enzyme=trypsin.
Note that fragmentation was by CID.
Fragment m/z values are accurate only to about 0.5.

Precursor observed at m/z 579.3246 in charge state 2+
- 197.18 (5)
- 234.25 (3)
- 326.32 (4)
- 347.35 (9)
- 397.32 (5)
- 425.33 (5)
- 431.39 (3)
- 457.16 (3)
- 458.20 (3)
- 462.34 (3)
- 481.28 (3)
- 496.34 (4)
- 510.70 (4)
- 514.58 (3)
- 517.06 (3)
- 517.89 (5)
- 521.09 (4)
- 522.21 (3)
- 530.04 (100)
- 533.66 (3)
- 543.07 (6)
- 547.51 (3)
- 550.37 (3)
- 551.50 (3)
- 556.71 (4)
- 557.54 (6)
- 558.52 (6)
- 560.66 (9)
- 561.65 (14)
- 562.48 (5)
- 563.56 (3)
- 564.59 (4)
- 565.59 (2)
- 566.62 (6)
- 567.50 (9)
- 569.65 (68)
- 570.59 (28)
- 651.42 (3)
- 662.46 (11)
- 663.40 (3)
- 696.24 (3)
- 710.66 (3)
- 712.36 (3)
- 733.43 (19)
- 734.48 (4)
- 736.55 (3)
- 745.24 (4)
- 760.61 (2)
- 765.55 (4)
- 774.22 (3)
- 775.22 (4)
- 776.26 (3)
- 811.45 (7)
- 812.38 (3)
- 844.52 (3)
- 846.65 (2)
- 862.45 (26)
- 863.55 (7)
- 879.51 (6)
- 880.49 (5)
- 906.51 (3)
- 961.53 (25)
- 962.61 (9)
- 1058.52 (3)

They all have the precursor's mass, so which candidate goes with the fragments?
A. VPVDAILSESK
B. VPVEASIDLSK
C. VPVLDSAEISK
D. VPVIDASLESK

Option B. The number of matched b and y ions is 9 for A, 16 for B, 11 for C and 9 for D.

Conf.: high
Fragment ions:
197.18: b2
234.25: y2
347.35: y3
397.32: a4
425.33: b4
462.34: y4
481.28: y9^2
496.34: b5
530.04: y10^2
662.46: y6
663.40: y6+i
733.43: y7
734.48: y7+i
811.45: b8
812.38: b8+i
844.52: y8-18
862.45: y8
863.55: y8+i
906.51: b9-18
961.53: y9
962.61: y9+i
1058.52: y10